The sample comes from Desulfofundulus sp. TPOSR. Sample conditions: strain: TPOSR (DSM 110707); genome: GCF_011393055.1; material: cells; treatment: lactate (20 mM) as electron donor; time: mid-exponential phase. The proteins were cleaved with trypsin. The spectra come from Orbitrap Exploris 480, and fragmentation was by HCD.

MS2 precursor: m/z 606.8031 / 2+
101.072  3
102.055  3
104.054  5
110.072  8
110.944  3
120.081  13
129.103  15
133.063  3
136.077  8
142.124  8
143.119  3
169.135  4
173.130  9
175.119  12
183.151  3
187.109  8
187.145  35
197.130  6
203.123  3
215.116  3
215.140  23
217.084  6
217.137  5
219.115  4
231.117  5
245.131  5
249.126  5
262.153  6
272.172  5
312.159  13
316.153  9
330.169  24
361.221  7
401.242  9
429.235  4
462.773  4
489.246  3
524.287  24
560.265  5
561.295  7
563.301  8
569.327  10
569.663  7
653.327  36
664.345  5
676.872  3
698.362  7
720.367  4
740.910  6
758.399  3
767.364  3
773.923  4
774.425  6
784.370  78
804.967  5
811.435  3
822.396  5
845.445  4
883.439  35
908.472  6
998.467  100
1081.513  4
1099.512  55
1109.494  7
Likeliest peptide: ITDVMEYVSR, near certain, 99%
PTMs: none; Formula: C52H85N13O18S; Theoretical neutral mass: 1211.5856 Da; Mass error: +5.0 ppm; Matched intensity: 71%; Bond coverage: 9 of 9; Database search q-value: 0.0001; Observed mass: 1211.592 Da
Labelled peaks:
101.072  3 unassigned
102.055  3 imm. E
104.054  5 imm. M
110.072  8 unassigned
110.944  3 unassigned
120.081  13 unassigned
129.103  15 unassigned
133.063  3 unassigned
136.077  8 imm. Y
142.124  8 unassigned
143.119  3 unassigned
169.135  4 unassigned
173.130  9 unassigned
175.119  12 y1+
183.151  3 unassigned
187.109  8 internal VS
187.145  35 a2+
197.130  6 b2-H2O+
203.123  3 internal VM-CO
215.116  3 unassigned
215.140  23 b2+
217.084  6 internal TD
217.137  5 unassigned
219.115  4 unassigned
231.117  5 internal VM
245.131  5 unassigned
249.126  5 unassigned
262.153  6 y2+
272.172  5 unassigned
312.159  13 b3-H2O+
316.153  9 internal TDV
330.169  24 b3+
361.221  7 y3+
401.242  9 a4+
429.235  4 b4+
462.773  4 unassigned
489.246  3 unassigned
524.287  24 y4+
560.265  5 unassigned
561.295  7 unassigned
563.301  8 unassigned
569.327  10 unassigned
569.663  7 unassigned
653.327  36 y5+
664.345  5 unassigned
676.872  3 unassigned
698.362  7 unassigned
720.367  4 unassigned
740.910  6 unassigned
758.399  3 unassigned
767.364  3 unassigned
773.923  4 unassigned
774.425  6 unassigned
784.370  78 y6+
804.967  5 unassigned
811.435  3 unassigned
822.396  5 unassigned
845.445  4 unassigned
883.439  35 y7+
908.472  6 unassigned
998.467  100 y8+
1081.513  4 y9-H2O+
1099.512  55 y9+
1109.494  7 unassigned